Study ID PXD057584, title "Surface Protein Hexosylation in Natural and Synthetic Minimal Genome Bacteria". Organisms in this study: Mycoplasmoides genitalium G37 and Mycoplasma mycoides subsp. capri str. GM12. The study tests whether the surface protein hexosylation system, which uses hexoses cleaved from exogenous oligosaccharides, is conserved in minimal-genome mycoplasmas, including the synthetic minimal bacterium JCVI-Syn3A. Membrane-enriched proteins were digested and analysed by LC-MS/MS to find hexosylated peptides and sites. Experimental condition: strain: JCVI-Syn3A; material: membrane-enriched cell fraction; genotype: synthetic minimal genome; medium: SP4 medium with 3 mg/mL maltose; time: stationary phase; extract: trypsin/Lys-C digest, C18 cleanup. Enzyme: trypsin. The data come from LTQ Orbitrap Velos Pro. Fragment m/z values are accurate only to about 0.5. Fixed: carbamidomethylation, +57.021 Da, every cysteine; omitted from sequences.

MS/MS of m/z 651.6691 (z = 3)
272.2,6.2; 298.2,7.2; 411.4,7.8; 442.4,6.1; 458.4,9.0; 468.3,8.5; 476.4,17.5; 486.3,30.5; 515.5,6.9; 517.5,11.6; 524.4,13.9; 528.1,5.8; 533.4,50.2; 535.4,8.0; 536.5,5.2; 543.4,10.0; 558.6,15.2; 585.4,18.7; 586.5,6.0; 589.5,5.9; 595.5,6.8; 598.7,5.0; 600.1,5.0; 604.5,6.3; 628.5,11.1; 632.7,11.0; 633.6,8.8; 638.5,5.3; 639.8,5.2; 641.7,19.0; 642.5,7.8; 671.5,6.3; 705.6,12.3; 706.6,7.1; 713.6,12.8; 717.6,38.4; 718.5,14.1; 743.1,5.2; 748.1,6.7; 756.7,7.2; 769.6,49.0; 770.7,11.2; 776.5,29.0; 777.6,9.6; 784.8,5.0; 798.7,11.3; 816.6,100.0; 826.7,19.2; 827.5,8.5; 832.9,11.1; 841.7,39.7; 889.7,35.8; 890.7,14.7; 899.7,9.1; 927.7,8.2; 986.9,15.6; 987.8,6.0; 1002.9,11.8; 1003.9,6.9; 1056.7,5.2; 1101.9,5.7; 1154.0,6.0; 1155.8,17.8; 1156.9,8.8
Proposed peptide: NFHTGGVAGNVDITQGLPR - 95%
Formula: C84H133N27O27
Calculated mass: 1951.9864 Da
Explained intensity: 18%
Bond coverage: 6 of 18
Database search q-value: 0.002
Fragment assignments:
272.2 y2
442.4 y4
528.1 b11^2
585.4 y11^2 or b12^2
641.7 b13^2
671.5 y6
756.7 b15^2
784.8 b16^2
841.7 b17^2
889.7 b18^2
899.7 y8